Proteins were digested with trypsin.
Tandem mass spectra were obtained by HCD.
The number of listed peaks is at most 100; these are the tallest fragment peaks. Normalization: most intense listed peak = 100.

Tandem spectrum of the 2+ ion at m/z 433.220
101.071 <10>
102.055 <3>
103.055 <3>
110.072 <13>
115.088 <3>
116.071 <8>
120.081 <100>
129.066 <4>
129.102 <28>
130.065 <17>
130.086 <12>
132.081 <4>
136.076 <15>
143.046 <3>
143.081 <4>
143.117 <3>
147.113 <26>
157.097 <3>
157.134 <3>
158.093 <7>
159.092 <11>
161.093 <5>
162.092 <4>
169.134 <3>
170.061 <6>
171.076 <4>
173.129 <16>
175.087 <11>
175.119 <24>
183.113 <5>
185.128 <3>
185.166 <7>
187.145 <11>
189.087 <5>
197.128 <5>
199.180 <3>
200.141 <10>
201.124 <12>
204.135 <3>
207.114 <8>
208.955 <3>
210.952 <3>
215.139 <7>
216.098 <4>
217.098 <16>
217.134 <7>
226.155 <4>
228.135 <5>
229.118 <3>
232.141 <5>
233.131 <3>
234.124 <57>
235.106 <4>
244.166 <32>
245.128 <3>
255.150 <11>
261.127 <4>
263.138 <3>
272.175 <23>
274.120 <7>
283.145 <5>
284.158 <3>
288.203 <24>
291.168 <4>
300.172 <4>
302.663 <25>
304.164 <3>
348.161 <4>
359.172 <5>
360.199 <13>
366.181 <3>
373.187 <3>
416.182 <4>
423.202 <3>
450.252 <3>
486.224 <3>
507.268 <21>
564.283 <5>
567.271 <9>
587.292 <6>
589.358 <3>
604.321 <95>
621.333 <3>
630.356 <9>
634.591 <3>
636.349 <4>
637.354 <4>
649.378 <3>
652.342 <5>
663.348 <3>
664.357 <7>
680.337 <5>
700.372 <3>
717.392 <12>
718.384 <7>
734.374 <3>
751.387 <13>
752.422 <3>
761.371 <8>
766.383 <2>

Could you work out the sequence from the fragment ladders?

In neutral form, the 2+ precursor at m/z 433.220 has a mass of 864.425 Da.

With water plus a proton (19.018) as the starting point, the y ladder from the C-terminus reads:
y1 175.119: +156.101 = R
y2 232.141: +57.022 = G
y3 360.199: +128.058 = Q
y4 507.268: +147.069 = F
y5 604.321: +97.053 = P
y6 751.387: +147.066 = F
What is left from the last y ion to MH+: 114.05 = N

Peptide: NFPFQGR | calculated mass: 864.424 Da.

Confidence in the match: confident, 99%
Ions assigned: 101.071: imm. Q, 120.081: imm. F, 158.093: y1-NH3, 175.119: y1, 232.141: y2, 234.124: a2, 302.663: y5++, 359.172: b3, 360.199: y3, 373.187: internal-PFQ, 507.268: y4, 587.292: y5-NH3, 604.321: y5, 751.387: y6